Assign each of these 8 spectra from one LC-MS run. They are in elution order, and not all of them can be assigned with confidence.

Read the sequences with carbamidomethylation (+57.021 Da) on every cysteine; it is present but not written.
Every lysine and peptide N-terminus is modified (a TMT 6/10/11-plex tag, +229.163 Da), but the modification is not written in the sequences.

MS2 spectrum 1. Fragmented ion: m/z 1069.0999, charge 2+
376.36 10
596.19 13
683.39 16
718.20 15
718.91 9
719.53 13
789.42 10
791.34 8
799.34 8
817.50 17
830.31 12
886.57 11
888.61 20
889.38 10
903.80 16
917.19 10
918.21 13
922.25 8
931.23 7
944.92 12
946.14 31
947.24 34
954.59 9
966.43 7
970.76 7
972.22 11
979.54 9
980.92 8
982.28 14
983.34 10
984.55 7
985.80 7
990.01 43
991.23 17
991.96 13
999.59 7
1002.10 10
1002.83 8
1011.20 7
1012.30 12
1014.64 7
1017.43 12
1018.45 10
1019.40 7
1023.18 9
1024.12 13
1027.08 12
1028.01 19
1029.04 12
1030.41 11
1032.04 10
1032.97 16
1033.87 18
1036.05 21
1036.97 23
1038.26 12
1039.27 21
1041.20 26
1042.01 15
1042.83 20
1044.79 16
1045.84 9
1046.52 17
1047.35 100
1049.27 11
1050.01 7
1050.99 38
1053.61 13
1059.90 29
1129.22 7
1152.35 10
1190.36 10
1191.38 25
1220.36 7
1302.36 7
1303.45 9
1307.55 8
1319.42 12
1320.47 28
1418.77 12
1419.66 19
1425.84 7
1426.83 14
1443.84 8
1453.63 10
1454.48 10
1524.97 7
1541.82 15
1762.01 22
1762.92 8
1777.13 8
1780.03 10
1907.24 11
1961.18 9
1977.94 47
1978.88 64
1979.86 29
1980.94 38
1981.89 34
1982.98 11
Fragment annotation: 376.36: y1+ +K, 596.19: y3+ +GY, 683.39: y4+ +S, 830.31: y5+ +F, 1190.36: y8+ +LCS, 1319.42: y9+ +E, 1418.77: y10+ +V, 888.61: y11++ +K, 817.50: b3+ +MKV, 1453.63: b8+, 789.42: a3+, 1425.84: a8+, 1454.48: b8+ 13C
Peptide candidates:
1) MKVELCSFSGYK with an M+1 precursor	high
Chemical formula: C88[13C]12H161N18[15N]3O25S2 | Calculated mass: 2135.1728 Da | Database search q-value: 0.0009 | Protein match: Large ribosomal subunit protein eL24 (RPL24, P83731) | Observed mass: 2136.185 Da (M+1 peak)

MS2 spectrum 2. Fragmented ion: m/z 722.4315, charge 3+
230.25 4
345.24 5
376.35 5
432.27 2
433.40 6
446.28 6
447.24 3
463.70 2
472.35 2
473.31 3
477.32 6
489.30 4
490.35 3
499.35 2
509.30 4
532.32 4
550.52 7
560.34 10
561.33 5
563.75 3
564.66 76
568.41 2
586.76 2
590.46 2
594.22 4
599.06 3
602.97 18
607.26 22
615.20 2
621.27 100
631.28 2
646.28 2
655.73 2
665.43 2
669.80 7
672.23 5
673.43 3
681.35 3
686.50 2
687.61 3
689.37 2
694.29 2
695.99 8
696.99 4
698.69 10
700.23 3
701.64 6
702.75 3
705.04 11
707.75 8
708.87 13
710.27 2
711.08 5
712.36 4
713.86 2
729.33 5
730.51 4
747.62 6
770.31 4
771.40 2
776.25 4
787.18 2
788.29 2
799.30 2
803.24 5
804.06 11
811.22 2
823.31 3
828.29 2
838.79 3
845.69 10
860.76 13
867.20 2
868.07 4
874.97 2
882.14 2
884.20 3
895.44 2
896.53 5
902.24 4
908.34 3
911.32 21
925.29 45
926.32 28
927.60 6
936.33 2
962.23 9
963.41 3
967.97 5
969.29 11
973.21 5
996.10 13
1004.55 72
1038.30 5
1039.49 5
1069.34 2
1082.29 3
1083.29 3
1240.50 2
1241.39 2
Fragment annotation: 446.28: y4+, 672.23: y6+ +PE, 729.33: y7+ +G, 925.29: y9+ +PV, 698.69: y11++ +KI, 432.27: b2+ +DS, 489.30: b3+ +G, 560.34: b4+ +A, 770.31: b6+ +PI, 564.66: b7++ +K, 621.27: b8++ +I, 747.62: b11++ +PVG, 860.76: b13++ +PE, 996.10: b16++ +TLG, 911.32: y16++ or b14++, 561.33: b4+ 13C, 926.32: y9+ 13C
Peptide candidates:
1) DSGAPIKIPVGPETLGR	very high
Chemical formula: C91[13C]8H167N23[15N]2O28 | Calculated mass: 2164.2621 Da | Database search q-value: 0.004 | Protein match: ATP synthase F(1) complex subunit beta, mitochondrial (ATP5F1B, P06576) | Observed mass: 2164.273 Da

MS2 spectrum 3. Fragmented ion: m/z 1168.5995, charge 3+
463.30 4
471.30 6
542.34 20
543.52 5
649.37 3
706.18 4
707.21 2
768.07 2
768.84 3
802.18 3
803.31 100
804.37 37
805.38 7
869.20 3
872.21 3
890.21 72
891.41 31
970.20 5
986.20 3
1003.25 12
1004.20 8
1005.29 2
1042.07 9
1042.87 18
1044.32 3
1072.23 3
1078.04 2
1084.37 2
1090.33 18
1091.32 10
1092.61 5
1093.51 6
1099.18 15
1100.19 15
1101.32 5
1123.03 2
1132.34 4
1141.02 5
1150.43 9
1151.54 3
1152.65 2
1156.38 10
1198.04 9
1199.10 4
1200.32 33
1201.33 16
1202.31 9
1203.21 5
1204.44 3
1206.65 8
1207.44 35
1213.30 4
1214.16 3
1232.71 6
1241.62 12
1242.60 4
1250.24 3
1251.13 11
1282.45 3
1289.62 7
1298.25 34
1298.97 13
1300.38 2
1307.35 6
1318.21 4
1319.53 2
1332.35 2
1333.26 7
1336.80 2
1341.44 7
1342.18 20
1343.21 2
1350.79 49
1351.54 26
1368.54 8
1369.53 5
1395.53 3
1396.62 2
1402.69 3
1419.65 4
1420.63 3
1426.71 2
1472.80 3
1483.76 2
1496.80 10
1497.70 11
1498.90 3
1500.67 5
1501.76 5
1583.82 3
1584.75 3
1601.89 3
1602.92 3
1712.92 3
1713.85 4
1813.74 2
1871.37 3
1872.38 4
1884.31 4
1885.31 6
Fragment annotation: 706.18: y5+, 803.31: y6+ +P, 890.21: y7+ +S, 1003.25: y8+ +L, 1090.33: y9+ +S, 1419.65: y12+ +TDL, 542.34: b4+, 768.07: b6+ +PE, 869.20: b7+ +T, 970.20: b8+ +T, 1099.18: b9+ +E, 1200.32: b10+ +T, 1368.54: b12+ +PA, 1813.74: b17+, 1042.87: b20++ +AQA, 1150.43: b22++ +TD, 1207.44: b23++ +L, 1350.79: b26++ +SLS, 872.21: y7-H2O+, 1198.04: b23-H2O++, 1241.62: b24-H2O++, 1298.25: b25-H2O++, 543.52: b4+ 13C, 707.21: y5+ 13C, 804.37: y6+ 13C, 1004.20: y8+ 13C, 1091.32: y9+ 13C, 1201.33: b10+ 13C, 1369.53: b12+ 13C, 1420.63: y12+ 13C
Peptide candidates:
1) AGLAPETTETPAGASETAQATDLSLSPGGESK with an M+1 precursor	high
Chemical formula: C142[13C]8H246N36[15N]2O57 | Calculated mass: 3501.7728 Da | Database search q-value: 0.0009 | Protein match: Proline-rich transmembrane protein 2 (PRRT2, Q7Z6L0) | Observed mass: 3502.777 Da (M+1 peak)

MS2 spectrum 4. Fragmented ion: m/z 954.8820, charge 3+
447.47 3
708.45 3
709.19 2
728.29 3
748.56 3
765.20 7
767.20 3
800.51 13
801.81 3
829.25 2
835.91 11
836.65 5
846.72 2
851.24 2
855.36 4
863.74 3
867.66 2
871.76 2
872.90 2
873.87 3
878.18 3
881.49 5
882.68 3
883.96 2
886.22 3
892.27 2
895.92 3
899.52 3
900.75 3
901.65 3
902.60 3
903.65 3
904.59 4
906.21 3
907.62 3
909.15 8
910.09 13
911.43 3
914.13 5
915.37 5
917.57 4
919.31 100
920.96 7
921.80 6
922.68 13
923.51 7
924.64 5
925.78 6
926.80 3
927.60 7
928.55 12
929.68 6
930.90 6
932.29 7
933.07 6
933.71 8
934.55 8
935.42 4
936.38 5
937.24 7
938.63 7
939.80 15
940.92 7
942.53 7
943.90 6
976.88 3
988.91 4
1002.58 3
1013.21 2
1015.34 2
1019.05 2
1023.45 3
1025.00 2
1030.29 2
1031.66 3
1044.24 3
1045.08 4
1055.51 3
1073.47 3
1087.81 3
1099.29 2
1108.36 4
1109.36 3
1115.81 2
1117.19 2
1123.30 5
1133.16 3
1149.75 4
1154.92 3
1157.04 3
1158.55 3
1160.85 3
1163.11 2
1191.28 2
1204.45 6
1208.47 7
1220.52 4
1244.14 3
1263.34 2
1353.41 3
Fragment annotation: 800.51: b11++, 835.91: b12++ +A
Peptide candidates:
1) KGAILSEEELAAM[Oxidation]SPTAAAVAK with an M+1 precursor	high
2) KGAILSEEELAAMSP[Oxidation]TAAAVAK with an M+1 precursor	very low
Localization is not certain.
Chemical formula: C117[13C]12H220N27[15N]3O39S | Calculated mass: 2860.6188 Da | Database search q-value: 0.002 | Protein match: Nucleoprotein TPR (TPR, P12270) | Observed mass: 2861.624 Da (M+1 peak)

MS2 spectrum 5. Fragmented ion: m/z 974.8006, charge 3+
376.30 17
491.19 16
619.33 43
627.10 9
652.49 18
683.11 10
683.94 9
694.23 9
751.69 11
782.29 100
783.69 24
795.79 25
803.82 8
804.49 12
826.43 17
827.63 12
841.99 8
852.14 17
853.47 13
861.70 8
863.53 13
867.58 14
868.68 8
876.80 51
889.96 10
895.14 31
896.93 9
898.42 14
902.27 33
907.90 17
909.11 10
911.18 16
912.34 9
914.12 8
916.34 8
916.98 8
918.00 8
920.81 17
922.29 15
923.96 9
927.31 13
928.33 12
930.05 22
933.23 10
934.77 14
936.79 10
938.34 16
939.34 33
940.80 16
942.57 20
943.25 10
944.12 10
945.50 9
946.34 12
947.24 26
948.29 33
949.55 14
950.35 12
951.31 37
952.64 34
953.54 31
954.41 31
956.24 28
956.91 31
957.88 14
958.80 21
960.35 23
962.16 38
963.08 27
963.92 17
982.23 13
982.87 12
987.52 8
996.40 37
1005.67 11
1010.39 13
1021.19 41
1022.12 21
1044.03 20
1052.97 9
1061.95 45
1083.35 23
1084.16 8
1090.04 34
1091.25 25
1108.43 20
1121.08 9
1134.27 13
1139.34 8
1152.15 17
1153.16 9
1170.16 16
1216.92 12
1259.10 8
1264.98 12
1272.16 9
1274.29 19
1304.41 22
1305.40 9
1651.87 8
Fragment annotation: 491.19: y2+ +DK, 619.33: y3+ +Q, 782.29: y4+ +Y, 895.14: y5+ +L, 982.23: y6+ +S, 1083.35: y7+ +T, 907.90: y14++, 951.31: y15++ +S, 1021.19: b7+, 1108.43: b8+ +S, 1304.41: b10+ +PV, 826.43: b13++ +SEM, 876.80: b14++ +T, 1010.39: b8-H3PO4+, 1061.95: b18-H2O++, 1022.12: b7+ 13C, 1084.16: y7+ 13C, 1305.40: b10+ 13C
Peptide candidates:
1) QGS[Phospho]PDQVSPVSEMTSTSLYQDK	high
Chemical formula: C115[13C]8H199N28[15N]2O47PS | Calculated mass: 2921.3771 Da | Protein match: Microtubule-associated protein 1B (MAP1B, P46821) | Observed mass: 2921.380 Da

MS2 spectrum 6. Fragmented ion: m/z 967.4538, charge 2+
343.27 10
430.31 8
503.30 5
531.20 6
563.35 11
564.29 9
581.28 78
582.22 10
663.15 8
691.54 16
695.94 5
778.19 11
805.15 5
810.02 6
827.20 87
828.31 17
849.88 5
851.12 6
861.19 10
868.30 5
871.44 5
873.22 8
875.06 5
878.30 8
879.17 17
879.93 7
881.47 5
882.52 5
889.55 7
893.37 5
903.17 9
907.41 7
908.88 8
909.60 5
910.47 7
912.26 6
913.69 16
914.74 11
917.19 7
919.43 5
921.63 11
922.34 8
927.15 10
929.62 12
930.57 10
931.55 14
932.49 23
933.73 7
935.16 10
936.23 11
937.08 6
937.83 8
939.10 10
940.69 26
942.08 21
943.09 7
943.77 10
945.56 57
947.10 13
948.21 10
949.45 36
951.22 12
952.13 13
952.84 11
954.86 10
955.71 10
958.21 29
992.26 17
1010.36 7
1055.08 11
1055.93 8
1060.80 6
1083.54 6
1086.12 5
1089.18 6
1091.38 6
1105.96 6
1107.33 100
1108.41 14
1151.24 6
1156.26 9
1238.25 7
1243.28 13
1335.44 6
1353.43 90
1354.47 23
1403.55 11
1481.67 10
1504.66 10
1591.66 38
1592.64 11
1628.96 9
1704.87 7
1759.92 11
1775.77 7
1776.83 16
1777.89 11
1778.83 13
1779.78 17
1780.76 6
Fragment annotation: 581.28: y4+, 695.94: y5+ +D, 827.20: y6+ +M, 942.08: y7+ +D, 1055.08: y8+ +L, 1156.26: y9+ +T, 1243.28: y10+ +S, 1403.55: y11+ +C, 1504.66: y12+ +T, 1591.66: y13+ +S, 343.27: b1+ +L, 531.20: b3+ +ST, 778.19: b5+ +CS, 879.17: b6+ +T, 992.26: b7+ +L, 1107.33: b8+ +D, 1238.25: b9+ +M, 1353.43: b10+ +D, 1481.67: b11+ +Q, 810.02: y6-NH3+, 861.19: b6-H2O+, 1335.44: b10-H2O+, 503.30: a3+, 663.15: a4+, 851.12: a6+, 958.21: p-H2O++, 582.22: y4+ 13C, 828.31: y6+ 13C, 943.09: y7+ 13C, 1055.93: y8+ 13C, 1108.41: b8+ 13C, 1354.47: b10+ 13C, 1592.64: y13+ 13C
Peptide candidates:
1) LSTCSTLDMDQFMR	very high
Chemical formula: C77[13C]4H133N20[15N]O27S3 | Calculated mass: 1932.8946 Da | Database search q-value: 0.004 | Protein match: Transforming growth factor beta-2 proprotein (TGFB2, P61812) | Observed mass: 1932.893 Da

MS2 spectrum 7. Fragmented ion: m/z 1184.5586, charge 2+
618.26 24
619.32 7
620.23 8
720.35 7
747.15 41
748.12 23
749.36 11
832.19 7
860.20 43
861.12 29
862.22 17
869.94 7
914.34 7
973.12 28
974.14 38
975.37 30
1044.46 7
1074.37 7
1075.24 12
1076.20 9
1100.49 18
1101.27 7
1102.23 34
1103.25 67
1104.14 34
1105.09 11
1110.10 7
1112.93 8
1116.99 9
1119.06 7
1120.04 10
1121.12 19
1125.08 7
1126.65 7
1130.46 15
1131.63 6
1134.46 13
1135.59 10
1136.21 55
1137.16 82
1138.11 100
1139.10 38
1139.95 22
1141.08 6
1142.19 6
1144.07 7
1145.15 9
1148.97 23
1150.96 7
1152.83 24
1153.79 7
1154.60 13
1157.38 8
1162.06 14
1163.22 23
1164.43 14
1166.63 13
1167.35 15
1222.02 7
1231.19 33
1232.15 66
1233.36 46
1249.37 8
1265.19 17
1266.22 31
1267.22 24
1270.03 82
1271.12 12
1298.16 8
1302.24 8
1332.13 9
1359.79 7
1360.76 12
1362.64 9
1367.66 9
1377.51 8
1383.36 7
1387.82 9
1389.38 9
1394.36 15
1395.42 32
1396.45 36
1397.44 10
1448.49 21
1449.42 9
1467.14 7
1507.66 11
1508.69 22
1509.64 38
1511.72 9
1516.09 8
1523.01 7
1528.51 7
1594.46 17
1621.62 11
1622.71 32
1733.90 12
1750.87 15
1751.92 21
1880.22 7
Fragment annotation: 1136.21: y9+, 1265.19: y10+ +E, 1394.36: y11+ +E, 1507.66: y12+ +I, 618.26: b3+ +QME, 747.15: b4+ +E, 860.20: b5+ +L, 973.12: b6+ +I, 1102.23: b7+ +E, 1231.19: b8+ +E, 832.19: a5+, 1074.37: a7+, 619.32: b3+ 13C, 748.12: b4+ 13C, 861.12: b5+ 13C
Peptide candidates:
1) QMEELIEEPGLTCCICR with an M+1 precursor	low
Observed mass: 2367.103 Da (M+1 peak)

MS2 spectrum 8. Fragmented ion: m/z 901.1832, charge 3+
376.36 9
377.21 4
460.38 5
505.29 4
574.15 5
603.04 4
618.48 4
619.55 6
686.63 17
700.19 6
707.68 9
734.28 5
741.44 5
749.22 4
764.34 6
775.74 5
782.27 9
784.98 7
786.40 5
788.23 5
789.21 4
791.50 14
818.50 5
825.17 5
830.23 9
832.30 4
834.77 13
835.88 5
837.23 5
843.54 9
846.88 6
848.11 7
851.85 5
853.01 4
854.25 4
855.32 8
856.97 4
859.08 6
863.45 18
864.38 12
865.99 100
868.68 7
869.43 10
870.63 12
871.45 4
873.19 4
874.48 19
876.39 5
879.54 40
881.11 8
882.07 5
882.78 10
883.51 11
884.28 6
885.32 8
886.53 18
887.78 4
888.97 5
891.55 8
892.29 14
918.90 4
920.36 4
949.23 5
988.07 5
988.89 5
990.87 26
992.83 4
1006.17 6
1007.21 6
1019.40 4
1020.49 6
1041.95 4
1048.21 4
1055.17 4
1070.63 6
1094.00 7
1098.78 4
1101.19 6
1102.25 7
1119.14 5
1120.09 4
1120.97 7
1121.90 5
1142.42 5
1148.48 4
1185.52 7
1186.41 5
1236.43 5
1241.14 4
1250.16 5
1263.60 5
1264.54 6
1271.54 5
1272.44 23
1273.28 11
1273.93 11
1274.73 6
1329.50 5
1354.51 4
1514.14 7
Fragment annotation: 686.63: y14++, 791.50: y16++ +PL, 848.11: y17++ +L, 1070.63: y22++, 863.45: y8-H2O+, 882.78: y18-H2O++, 865.99: b16-H2O++, 864.38: y8-H2O+ 13C
Peptide candidates:
1) TETTSLGSLPLPAGPPATAPARPLR with an M+1 precursor	very high
Chemical formula: C117[13C]4H203N32[15N]O36 | Calculated mass: 2699.5173 Da | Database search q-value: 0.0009 | Protein match: Tetratricopeptide repeat protein 28 (TTC28, Q96AY4) | Observed mass: 2700.528 Da (M+1 peak)

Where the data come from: Sample origin: Homo sapiens. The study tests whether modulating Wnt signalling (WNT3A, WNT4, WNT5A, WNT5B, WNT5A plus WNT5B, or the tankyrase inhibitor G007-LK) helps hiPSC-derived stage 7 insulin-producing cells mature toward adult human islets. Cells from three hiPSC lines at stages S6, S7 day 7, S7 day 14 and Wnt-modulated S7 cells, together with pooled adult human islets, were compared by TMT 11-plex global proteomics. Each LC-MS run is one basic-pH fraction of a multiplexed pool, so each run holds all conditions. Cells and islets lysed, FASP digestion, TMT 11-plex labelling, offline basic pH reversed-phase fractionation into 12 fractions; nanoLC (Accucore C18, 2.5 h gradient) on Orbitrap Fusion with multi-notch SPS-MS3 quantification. The digest was prepared with trypsin. Data were collected with CID fragmentation on Orbitrap Fusion. Fragment m/z values are accurate only to about 0.5.